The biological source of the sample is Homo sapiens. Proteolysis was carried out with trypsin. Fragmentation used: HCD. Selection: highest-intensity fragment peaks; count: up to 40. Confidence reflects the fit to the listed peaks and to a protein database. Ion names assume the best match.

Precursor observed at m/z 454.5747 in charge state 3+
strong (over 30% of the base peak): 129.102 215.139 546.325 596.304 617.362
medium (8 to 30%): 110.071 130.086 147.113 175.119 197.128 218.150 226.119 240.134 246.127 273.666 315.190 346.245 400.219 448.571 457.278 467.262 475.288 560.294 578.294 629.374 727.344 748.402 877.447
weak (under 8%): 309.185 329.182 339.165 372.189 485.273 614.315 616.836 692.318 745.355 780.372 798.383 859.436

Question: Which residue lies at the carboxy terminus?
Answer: K, that is, lysine.

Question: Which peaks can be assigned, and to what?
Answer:
147.113 y(1) +K
218.150 y(2) +A
346.245 y(3) +K
475.288 y(4) +E
546.325 y(5) +A
273.666 y(5)²⁺
617.362 y(6) +A
309.185 y(6)²⁺
748.402 y(7) +M
877.447 y(8) +E
560.294 y(10)²⁺ +NK
616.836 y(11)²⁺ +L
485.273 b(4)
614.315 b(5) +E
745.355 b(6) +M
129.102 y(1)-H2O
130.086 y(1)-NH3
457.278 y(4)-H2O
859.436 y(8)-H2O
339.165 b(3)-H2O
467.262 b(4)-H2O
596.304 b(5)-H2O
727.344 b(6)-H2O
798.383 b(7)-H2O
215.139 a(2)
329.182 a(3)
448.571 prec-H2O³⁺
372.189 int. NKE
400.219 int. AAEK

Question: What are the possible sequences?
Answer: ELNKEMAAEKAK
Confidence: 99%

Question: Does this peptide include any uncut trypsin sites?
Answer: After K4 and K10; 2 in total.